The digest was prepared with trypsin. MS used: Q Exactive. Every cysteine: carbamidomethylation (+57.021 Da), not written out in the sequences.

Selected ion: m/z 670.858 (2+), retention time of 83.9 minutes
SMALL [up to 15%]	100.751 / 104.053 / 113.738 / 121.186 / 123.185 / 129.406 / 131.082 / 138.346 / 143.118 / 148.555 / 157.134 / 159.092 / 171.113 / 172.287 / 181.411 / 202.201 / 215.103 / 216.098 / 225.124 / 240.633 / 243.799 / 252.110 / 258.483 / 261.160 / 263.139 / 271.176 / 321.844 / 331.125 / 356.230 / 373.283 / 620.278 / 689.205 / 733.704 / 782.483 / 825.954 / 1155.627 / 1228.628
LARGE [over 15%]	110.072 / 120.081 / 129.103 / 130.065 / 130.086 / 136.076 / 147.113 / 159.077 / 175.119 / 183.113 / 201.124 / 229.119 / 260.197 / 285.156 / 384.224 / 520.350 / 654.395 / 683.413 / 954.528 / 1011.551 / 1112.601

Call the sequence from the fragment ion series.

Neutral mass 1339.701 Da (precursor m/z 670.858, 2+).

y series | from C-terminus | start H2O + H+ (19.018):
y1 147.113: +128.095 = K
y2 260.197: +113.084 = L/I
y3 373.283: +113.086 = L/I
y4 520.350: +147.067 = F
y5 683.413: +163.063 = Y
y6 782.483: +99.070 = V
y8 954.528: +172.045 = a gap, perhaps D + G
y9 1011.551: +57.023 = G
y10 1112.601: +101.050 = T
Difference between MH+ and the last y ion: 228.11 = a gap, perhaps D + L/I, or E + V, or M + P

These steps get as far as [228.11 Da]TG[172.045 Da]VYFLLK, leaving the gaps open. Each L may be isoleucine.

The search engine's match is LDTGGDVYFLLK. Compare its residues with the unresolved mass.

The gap of 228.11 is LD, calculated 228.111.
The gap of 172.045 is GD, calculated 172.048.
The whole peptide comes to 1339.702 Da, against 1339.701 measured.

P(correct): 99%
Annotation: {"imm F": 120.081, "b2": 229.119, "a2": 201.124, "y1": 147.113, "y1-H2O": 129.103, "int(TG)": 159.077, "y9": 1011.551, "y2": 260.197, "y10": 1112.601, "y1-NH3": 130.086, "y4": 520.350, "imm Y": 136.076, "y5": 683.413, "y8": 954.528, "y3": 373.283, "int(FL)": 261.160, "int(TG-CO)": 131.082, "y6": 782.483, "int(VY)": 263.139, "int(DTGG)": 331.125, "int(DV)": 215.103, "int(TGG)": 216.098}